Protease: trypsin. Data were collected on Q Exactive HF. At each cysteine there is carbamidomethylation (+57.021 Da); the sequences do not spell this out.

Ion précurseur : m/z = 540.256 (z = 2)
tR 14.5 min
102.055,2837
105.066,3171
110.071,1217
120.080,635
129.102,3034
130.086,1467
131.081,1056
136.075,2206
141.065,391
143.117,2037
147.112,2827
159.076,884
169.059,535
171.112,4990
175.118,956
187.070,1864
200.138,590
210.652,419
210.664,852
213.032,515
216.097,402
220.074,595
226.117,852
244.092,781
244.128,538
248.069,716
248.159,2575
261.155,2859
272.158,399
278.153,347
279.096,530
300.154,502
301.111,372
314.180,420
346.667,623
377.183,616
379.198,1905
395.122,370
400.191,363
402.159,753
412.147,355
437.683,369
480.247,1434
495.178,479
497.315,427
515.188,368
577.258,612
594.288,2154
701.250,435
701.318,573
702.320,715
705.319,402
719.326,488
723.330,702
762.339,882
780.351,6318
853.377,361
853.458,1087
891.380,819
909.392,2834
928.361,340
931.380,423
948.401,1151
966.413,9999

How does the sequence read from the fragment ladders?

The uncharged mass of the precursor at m/z 540.256 (2+) is 1078.497 Da.

y ions: C-terminus first, starting mass water plus a proton (19.018):
y1 147.112: +128.094 = K
y2 248.159: +101.047 = T
y3 379.198: +131.039 = M
y4 480.247: +101.049 = T
y5 594.288: +114.041 = N
y6 723.330: +129.042 = E
y7 780.351: +57.021 = G
y8 909.392: +129.041 = E
y9 966.413: +57.021 = G
Subtract the last y ion from the whole peptide (MH+): 113.09 = L/I

b ladder, read from the N-terminal end, beginning with a proton (1.007):
b2 171.112: +170.105 = a gap that could be A + V, or G + L/I
b3 300.154: +129.042 = E

The peptide comes out as LGEGENTMTK, calculated mass 1078.496 Da. Telling L from I takes more than these masses.

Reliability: 99%
Marked peaks: 102.055 (imm E), 129.102 (y1-H2O), 130.086 (y1-NH3), 143.117 (a2), 147.112 (y1), 159.076 (internal GE-CO), 169.059 (internal GE-H2O), 171.112 (b2), 187.070 (internal GE), 216.097 (internal NT), 244.092 (internal EN), 248.159 (y2), 272.158 (a3), 300.154 (b3), 301.111 (internal GEN), 379.198 (y3), 402.159 (internal GENT), 480.247 (y4), 577.258 (y5-NH3), 594.288 (y5), 705.319 (y6-H2O), 723.330 (y6), 762.339 (y7-H2O), 780.351 (y7), 891.380 (y8-H2O), 909.392 (y8), 948.401 (y9-H2O), 966.413 (y9)